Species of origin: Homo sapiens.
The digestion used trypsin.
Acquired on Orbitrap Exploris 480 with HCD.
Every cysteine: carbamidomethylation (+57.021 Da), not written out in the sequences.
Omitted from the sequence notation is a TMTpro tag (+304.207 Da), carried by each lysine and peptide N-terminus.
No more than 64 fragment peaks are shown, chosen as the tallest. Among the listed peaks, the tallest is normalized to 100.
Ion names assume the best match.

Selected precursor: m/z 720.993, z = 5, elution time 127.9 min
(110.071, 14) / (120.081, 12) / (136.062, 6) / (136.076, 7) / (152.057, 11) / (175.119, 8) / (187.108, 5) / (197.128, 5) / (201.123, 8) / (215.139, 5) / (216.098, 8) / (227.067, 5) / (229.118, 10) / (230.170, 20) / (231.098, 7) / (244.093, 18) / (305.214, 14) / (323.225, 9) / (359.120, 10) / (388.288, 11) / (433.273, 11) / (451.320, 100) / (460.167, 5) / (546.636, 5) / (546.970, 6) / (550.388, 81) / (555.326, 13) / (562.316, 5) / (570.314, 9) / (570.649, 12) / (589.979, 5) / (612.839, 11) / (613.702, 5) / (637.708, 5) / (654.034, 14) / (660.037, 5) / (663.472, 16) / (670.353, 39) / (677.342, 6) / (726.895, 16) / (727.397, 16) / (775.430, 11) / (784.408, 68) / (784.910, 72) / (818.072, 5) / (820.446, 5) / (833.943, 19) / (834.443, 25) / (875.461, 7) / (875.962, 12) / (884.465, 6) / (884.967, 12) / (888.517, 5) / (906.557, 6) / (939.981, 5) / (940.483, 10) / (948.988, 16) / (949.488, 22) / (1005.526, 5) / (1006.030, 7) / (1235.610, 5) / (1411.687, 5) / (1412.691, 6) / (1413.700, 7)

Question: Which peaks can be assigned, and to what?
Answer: [(451.320, "y1+ +K"), (550.388, "y2+ +V"), (663.472, "y3+ +L"), (906.557, "y5+ +DQ"), (433.273, "b1+ +Q"), (562.316, "b2+ +E"), (677.342, "b3+ +D"), (555.326, "b4++ +K"), (612.839, "b5++ +D"), (670.353, "b6++ +D"), (726.895, "b7++ +L"), (784.408, "b8++ +D"), (833.943, "b9++ +V"), (884.465, "b10++ +T"), (948.988, "b11++ +E"), (1005.526, "b12++ +L"), (875.461, "b10-H2O++"), (939.981, "b11-H2O++"), (197.128, "LT-H2O internal"), (201.123, "VT internal"), (215.139, "LT internal"), (216.098, "TN internal"), (229.118, "DL internal"), (231.098, "TE internal"), (244.093, "NE internal"), (359.120, "NED internal"), (460.167, "TNED internal"), (305.214, "cleaved tag"), (727.397, "b7++ 13C"), (784.910, "b8++ 13C"), (834.443, "b9++ 13C"), (875.962, "b10-H2O++ 13C"), (884.967, "b10++ 13C"), (940.483, "b11-H2O++ 13C"), (949.488, "b11++ 13C"), (1006.030, "b12++ 13C")]

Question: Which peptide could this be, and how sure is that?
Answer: QEDKDDLDVTELTNEDLLDQLVK
Posterior probability: 0.99
Alternative assignments: none close

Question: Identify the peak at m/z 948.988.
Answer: For m/z 948.988, the assignment is b11++: the first 11 residues (QEDKDDLDVTE), charge 2+.

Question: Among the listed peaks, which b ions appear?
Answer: b1, b2, b3, b4, b5, b6, b7, b8, b9, b10, b11 and b12.

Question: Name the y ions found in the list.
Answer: y1, y2, y3 and y5.